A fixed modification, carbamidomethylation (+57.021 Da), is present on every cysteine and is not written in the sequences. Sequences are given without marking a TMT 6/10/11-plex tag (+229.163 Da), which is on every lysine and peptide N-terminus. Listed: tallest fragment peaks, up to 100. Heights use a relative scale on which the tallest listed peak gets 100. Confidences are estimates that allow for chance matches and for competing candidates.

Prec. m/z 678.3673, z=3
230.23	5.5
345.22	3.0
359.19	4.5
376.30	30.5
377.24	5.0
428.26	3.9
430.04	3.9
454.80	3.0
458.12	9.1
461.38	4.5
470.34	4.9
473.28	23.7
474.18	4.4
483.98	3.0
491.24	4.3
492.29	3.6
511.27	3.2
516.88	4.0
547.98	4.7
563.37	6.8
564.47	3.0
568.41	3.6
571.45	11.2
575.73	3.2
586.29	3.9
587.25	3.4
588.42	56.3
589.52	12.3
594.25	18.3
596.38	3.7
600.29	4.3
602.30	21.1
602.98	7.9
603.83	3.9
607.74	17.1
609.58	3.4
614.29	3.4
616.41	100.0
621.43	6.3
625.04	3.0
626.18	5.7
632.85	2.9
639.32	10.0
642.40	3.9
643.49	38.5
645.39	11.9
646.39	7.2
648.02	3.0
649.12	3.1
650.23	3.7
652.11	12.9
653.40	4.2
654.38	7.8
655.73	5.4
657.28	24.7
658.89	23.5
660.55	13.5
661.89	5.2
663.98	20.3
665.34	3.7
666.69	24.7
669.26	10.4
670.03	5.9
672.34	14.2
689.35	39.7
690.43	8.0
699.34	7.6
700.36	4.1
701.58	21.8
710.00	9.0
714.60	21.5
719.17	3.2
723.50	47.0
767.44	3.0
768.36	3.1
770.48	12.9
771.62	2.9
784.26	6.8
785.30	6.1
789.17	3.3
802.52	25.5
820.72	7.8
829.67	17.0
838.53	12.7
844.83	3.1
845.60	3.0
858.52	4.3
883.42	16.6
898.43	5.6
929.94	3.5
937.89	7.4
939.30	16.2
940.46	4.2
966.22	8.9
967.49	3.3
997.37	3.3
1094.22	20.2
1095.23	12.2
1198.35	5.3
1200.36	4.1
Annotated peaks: 616.41 b_8(2+); 588.42 y_3; 723.50 b_10(2+); 689.35 y_4; 376.30 y_1; 802.52 y_5; 473.28 y_2-H2O; 714.60 b_10-H2O(2+); 663.98 b_9-H2O(2+); 607.74 b_8-NH3(2+) or b_8-H2O(2+); 829.67 b_12(2+); 939.30 y_6; 838.53 b_5; 589.52 y_3+i; 639.32 b_3; 690.43 y_4+i; 377.24 y_1+i; 470.34 y_6(2+); 474.18 y_2-H2O+i; 491.24 y_2; 940.46 y_6+i
Interpretation: DFFAQQQHLTPDK - firm
Mods: only the fixed ones; Backbone bonds with an ion: 8 of 12; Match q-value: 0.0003; From protein: Cytosolic iron-sulfur assembly component 3 (CIAO3, Q9H6Q4); Location: 225-237; Measured neutral mass: 2032.080 Da; Order not shown by the fragments: D1-F3, A4-Q5

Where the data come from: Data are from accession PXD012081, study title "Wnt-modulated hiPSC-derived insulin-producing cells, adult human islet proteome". Species: Homo sapiens. Proteins were digested with trypsin. Run on Orbitrap Fusion, fragmented with CID. Fragment tolerance: 0.5 m/z.